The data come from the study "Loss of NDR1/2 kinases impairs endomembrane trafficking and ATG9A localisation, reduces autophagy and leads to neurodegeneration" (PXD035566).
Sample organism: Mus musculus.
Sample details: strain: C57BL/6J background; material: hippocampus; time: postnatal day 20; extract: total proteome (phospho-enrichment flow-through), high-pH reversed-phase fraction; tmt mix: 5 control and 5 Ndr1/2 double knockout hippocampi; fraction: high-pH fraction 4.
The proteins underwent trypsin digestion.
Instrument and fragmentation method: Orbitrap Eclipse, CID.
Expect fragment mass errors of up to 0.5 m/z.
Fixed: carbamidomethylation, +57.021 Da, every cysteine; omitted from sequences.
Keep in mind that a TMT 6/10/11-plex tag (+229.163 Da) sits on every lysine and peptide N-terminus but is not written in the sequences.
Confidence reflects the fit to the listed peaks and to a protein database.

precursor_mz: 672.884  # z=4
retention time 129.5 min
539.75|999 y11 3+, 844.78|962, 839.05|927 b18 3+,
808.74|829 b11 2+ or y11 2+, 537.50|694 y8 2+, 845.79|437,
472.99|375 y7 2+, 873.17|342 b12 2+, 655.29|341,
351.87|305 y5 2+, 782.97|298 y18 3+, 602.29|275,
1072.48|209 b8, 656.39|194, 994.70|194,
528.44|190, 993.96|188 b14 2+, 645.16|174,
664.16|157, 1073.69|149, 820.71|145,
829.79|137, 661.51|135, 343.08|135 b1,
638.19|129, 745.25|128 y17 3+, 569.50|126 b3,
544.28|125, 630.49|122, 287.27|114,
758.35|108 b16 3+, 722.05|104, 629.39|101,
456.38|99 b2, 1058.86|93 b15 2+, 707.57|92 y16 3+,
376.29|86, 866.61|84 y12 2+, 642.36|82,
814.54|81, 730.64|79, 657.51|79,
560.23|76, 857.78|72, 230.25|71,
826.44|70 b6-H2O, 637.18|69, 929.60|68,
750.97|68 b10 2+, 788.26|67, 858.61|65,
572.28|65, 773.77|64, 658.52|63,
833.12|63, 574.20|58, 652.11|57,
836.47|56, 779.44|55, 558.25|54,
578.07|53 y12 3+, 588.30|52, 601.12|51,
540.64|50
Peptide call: LLLSTSLDAKDELEERLER
Reliability: firm
PTMs: only the fixed ones
Bonds covered: 12 of 18
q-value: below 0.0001
Protein: Integrator complex subunit 3 (Ints3, Q7TPD0)
Location: 35-53
Taxon: Mus musculus
Order taken from the database: S4-L7, A9-K10, L13-E14, L17-E18